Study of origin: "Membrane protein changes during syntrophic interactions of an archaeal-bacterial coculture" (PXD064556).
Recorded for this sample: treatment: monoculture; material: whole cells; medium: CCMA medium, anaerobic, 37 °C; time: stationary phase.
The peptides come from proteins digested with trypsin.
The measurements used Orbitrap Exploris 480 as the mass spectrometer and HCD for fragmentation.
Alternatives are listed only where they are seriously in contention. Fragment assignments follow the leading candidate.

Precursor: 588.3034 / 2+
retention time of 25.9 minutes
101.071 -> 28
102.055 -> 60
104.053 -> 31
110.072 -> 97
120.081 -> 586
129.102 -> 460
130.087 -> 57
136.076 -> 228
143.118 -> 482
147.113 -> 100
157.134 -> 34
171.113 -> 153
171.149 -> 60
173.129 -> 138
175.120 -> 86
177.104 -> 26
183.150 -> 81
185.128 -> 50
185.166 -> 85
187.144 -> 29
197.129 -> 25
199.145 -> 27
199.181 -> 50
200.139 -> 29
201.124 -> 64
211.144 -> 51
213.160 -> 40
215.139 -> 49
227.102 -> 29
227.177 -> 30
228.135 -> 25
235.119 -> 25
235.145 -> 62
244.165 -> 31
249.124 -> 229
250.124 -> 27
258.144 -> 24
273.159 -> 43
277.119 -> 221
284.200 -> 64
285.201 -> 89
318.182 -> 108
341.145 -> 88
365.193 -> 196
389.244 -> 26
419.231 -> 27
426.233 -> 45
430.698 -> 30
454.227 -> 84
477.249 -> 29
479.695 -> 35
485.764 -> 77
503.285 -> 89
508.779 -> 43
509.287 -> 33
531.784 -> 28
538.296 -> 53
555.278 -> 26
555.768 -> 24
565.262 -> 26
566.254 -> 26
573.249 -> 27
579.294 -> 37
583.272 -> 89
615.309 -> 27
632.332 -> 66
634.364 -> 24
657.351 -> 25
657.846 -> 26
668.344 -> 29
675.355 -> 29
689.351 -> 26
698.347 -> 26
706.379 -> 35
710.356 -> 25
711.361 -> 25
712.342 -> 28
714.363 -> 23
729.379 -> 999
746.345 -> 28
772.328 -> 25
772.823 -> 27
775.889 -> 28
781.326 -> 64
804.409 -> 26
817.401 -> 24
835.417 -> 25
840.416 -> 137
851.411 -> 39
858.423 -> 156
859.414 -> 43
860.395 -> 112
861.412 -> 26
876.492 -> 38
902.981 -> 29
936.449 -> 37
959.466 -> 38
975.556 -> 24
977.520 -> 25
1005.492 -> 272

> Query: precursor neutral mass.
Subtract 1.00728 from the m/z and multiply the result by 2: 1174.592 Da.

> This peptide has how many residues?
10 residues long.

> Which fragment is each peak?
y1 147.11, y3 389.24, y4 503.29, y5 632.33, y6 729.38, y6^2 365.19, y7 858.42, y8 1005.49, b2 171.11, b3 318.18, y1-H2O 129.10, y1-NH3 130.09, y2-H2O 258.14, y7-H2O 840.42, a2 143.12, parent-H2O^2 579.29, NI-CO internal 200.14, EP internal 227.10, NI internal 228.14, FE-CO internal 249.12, FE internal 277.12, PEN internal 341.15, PENIE internal 583.27, imm(E) 102.06, imm(F) 120.08

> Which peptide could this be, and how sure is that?
GIFEPENIEK (prob. 99%)